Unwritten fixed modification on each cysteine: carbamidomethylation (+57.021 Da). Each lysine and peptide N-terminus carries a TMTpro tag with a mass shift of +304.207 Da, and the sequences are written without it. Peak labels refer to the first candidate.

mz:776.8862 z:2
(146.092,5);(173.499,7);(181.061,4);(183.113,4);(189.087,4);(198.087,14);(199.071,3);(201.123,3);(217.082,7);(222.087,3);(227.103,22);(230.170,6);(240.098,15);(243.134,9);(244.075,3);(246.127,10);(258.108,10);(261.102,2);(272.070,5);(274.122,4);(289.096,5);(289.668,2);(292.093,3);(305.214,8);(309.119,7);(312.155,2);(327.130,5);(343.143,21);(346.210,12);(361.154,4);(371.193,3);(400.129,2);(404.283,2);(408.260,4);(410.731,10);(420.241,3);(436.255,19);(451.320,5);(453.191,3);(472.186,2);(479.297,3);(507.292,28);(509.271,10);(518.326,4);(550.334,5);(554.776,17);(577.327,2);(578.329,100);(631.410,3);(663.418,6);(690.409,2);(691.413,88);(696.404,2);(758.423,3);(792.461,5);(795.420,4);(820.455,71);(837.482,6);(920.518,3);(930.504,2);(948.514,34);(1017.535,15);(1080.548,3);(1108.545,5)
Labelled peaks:
- b(1), 436.255
- b(2), 507.292
- b(3), 578.329
- b(4), 691.413
- b(5), 820.455
- b(6), 948.514
- b(7), 1108.545
- y(2)-H2O, 227.103
- b(6)-H2O, 930.504
- a(1), 408.260
- a(2), 479.297
- a(3), 550.334
- a(4), 663.418
- a(5), 792.461
- a(6), 920.518
- a(7), 1080.548
- int. LS-H2O, 183.113
- int. SE-CO, 189.087
- int. SE-H2O, 199.071
- int. LS, 201.123
- int. SE, 217.082
- int. EQ-H2O, 240.098
- int. LE, 243.134
- int. CL-CO, 246.127
- int. EQ, 258.108
- int. QC-CO, 261.102
- int. CL, 274.122
- int. QC, 289.096
- int. CLS-H2O, 343.143
- int. CLS, 361.154
- int. LEQ, 371.193
- intact tag, 305.214
Top hit: MAALEQCLSEP - confident
Formula: C59[13C]7H110N14[15N]2O22S2
Share of listed intensity explained: 74%
Bonds covered: 7 of 10
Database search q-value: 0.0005
Measured neutral mass: 1551.758 Da
Order not fixed by the main ion series: L8-P11

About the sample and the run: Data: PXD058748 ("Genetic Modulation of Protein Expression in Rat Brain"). Material from Rattus norvegicus was analysed. The sample: material: whole brain. The digestion used trypsin. Instrument: Orbitrap Fusion; fragmentation: HCD.